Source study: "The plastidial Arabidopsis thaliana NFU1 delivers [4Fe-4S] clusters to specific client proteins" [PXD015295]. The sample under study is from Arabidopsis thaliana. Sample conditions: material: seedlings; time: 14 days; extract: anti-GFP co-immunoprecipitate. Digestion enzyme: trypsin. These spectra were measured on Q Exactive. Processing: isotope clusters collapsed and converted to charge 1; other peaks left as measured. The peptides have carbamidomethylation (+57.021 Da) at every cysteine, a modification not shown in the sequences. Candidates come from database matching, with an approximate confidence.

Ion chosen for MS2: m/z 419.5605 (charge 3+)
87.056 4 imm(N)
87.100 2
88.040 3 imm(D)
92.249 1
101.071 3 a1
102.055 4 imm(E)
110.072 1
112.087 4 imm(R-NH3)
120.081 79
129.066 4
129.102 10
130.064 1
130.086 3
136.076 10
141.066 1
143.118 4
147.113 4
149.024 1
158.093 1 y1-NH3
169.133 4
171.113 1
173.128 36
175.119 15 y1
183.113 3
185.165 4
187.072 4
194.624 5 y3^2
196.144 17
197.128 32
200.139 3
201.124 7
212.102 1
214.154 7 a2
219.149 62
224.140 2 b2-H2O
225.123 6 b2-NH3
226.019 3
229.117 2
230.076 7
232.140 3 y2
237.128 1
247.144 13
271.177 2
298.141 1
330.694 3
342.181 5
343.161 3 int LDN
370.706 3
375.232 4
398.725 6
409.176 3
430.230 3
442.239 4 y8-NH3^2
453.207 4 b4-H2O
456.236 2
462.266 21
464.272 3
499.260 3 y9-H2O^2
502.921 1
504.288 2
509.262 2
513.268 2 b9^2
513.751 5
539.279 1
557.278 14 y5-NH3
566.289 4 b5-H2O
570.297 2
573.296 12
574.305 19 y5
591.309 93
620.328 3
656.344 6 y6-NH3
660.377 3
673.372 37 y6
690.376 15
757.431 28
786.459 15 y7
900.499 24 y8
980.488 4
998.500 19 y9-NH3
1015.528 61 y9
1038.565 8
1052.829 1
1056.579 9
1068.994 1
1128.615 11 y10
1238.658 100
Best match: QLDNIVGERGR (near certain, 99%)
Mods: none
Formula: C51H89N19O18
Backbone bonds with an ion: 9 of 10
Protein: Keratin, type II cytoskeletal 6B (KRT6B, P04259)
Residues: 224-234
Organism: Homo sapiens
Precursor neutral mass: 1255.660 Da
Residues the ladder does not order: G7-E8